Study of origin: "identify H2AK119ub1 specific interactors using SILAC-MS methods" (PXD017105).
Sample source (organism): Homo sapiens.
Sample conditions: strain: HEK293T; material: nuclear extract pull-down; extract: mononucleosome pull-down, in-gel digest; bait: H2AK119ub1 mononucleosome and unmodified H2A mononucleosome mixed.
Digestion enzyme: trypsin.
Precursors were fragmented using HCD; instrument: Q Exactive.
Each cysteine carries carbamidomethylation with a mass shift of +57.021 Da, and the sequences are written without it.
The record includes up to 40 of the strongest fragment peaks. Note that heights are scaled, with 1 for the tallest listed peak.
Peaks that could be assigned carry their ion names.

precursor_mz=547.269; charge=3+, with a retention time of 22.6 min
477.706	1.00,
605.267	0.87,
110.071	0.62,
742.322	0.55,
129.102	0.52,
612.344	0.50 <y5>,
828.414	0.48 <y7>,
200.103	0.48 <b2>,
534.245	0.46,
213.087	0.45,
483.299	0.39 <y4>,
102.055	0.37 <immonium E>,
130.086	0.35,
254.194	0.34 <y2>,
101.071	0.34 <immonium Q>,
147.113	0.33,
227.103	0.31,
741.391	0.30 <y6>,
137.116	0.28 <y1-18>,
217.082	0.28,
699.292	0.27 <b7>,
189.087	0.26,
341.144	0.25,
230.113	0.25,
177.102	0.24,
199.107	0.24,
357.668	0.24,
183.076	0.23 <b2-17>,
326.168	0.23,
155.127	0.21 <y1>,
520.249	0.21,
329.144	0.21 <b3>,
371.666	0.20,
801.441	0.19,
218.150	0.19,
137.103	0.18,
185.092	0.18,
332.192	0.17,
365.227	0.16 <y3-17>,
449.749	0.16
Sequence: AQEPESGLSEETQVK[Label:13C(6)15N(2)] (confident, 99%)
Formula: C61[13C]6H110N16[15N]2O29; Share of listed intensity explained: 34%; From protein: DNA-dependent protein kinase catalytic subunit (PRKDC, P78527); Protein's organism: Homo sapiens; Precursor neutral mass: 1638.785 Da; Order not fixed by the main ion series: A1-Q2, P4-G7, T12-Q13